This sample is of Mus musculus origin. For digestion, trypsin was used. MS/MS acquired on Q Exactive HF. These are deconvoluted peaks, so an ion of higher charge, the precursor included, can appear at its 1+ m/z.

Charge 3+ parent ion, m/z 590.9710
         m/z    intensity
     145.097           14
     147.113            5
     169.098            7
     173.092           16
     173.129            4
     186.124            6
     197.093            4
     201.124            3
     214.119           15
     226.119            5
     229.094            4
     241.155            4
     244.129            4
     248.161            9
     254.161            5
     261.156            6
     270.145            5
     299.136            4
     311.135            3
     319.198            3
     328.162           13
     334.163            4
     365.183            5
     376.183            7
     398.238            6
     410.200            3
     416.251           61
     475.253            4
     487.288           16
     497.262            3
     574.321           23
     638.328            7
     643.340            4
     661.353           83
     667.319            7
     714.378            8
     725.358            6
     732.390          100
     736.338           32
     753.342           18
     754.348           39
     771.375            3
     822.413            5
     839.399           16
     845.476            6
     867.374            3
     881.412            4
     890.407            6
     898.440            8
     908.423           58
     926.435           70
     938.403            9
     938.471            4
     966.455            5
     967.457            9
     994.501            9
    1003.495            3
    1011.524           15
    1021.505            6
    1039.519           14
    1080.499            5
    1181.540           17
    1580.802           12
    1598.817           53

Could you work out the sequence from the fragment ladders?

Converting the precursor at m/z 590.9710 (3+) to neutral mass gives 1769.891 Da.

Here is the y series, read from the C-terminus and starting from water plus a proton (19.018):
y1 147.113: +128.095 = K
y2 248.161: +101.048 = T
y3 319.198: +71.037 = A
y4 416.251: +97.053 = P
y5 487.288: +71.037 = A
y6 574.321: +87.033 = S
y7 661.353: +87.032 = S
y8 732.390: +71.037 = A
y9 845.476: +113.086 = L/I
y 1598.817: +753.341 = an unread stretch
Whole peptide (MH+) minus the last y ion: 172.08 = a gap (could be A + T, in either order)

b ions in order from the N-terminus, measured from a proton (1.007):
b2 173.092: +172.085 = a gap (could be A + T, in either order)
b3 270.145: +97.053 = P
b 638.328: +368.183 = an unread stretch
b 725.358: +87.030 = S
b 839.399: +114.041 = N
b 926.435: +87.036 = S
b 1039.519: +113.084 = L/I

Sequence with mass gaps: [gap 172.085]P[gap 368.183]SNSLASSAPATK. Any L could be I.

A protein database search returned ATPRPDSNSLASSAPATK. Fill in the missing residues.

AT weighs 172.085, for the gap of 172.085.
RPD weighs 368.181, for the gap of 368.183.
Whole peptide: calculated 1769.891 Da, measured 1769.891.

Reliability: firm, 99%
Fragment annotation:
y(1)+: 147.113
y(2)+: 248.161
y(3)+: 319.198
y(4)+: 416.251
y(5)+: 487.288
y(6)+: 574.321
y(7)+: 661.353
y(8)+: 732.390
y(9)+: 845.476
y(16)+: 1598.817
b(2)+: 173.092
b(3)+: 270.145
b(6)+: 638.328
b(7)+: 725.358
b(8)+: 839.399
b(9)+: 926.435
b(10)+: 1039.519
y(4)-H2O+: 398.238
y(7)-H2O+: 643.340
y(8)-H2O+: 714.378
y(16)-H2O+: 1580.802
b(9)-H2O+: 908.423
b(10)-H2O+: 1021.505
a(2)+: 145.097
a(9)+: 898.440
a(10)+: 1011.524
internal AP: 169.098
internal SL-CO: 173.129
internal SL: 201.124
internal PR: 254.161
internal PRPDSN: 667.319